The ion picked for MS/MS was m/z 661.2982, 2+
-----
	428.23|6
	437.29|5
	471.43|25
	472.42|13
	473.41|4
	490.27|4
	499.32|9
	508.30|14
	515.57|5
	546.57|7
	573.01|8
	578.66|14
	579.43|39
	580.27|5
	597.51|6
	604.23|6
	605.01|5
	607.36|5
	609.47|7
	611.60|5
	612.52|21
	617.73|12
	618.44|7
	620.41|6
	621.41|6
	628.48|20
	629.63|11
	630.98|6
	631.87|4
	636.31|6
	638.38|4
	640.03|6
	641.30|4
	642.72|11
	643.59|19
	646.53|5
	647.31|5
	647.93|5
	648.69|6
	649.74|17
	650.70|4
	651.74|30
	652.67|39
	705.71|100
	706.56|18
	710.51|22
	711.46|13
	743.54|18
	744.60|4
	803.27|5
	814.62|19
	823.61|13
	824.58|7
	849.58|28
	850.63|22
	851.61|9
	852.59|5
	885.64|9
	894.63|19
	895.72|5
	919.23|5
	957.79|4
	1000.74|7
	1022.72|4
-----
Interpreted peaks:
437.29,y_3
508.30,y_4
579.43,y_5
710.51,y_6
823.61,y_7
894.63,y_8
1022.72,y_10
499.32,b_6
612.52,b_7
743.54,b_8
814.62,b_9
885.64,b_10
1000.74,b_11
471.43,a_6
652.67,precursor-H2O^2+
580.27,y_5 isotope
711.46,y_6 isotope
744.60,b_8 isotope
824.58,y_7 isotope
895.72,y_8 isotope
Peptide: DPSGAALMAADM[Oxidation]R
Posterior probability: 0.99
Modifications: oxidation on M12 | Mass error: +1.2 ppm | Explained intensity: 38% | Precursor neutral mass: 1320.582 Da

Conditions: Species of origin: Selaginella moellendorffii. Conditions of this sample: run type: fraction series; material: green tissue; extract: native protein extract, size exclusion chromatography; fraction: SEC fraction 30. For digestion, trypsin was used. Tandem mass spectra were obtained on Orbitrap Fusion Lumos. Fragment tolerance: 0.5 m/z.